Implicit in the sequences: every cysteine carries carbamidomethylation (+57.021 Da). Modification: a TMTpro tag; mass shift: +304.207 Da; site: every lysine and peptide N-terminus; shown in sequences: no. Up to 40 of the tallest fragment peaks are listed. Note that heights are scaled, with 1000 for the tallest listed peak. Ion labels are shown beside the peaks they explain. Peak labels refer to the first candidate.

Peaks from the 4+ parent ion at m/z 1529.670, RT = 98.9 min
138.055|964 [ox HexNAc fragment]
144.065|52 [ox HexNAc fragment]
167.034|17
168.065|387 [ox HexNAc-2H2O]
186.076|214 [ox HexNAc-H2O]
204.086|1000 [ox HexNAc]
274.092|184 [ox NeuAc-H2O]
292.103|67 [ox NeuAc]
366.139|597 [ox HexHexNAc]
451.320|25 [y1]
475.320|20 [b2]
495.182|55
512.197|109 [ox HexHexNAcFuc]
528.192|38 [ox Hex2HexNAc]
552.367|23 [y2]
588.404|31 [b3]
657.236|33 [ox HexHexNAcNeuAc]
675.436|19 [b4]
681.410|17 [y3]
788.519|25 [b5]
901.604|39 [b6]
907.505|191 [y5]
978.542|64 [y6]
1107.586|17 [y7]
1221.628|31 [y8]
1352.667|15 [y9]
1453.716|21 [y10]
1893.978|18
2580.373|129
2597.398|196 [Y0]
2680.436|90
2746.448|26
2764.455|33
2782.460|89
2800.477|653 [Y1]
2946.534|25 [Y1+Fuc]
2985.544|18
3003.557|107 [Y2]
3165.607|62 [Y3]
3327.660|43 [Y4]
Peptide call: AVISLLNETMNEAPEETK carrying about 3518 Da of N-glycan of unsettled composition - good

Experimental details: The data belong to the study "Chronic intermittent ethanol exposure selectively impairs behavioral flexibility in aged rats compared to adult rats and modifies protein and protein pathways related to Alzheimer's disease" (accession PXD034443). The specimen is from Rattus norvegicus. Sample details: material: hippocampus; time: aged (70 weeks old at start); tmt mix: ethanol gavage and water gavage rats; fraction: 20. Proteins were cut into peptides with trypsin. Acquired on Q Exactive HF.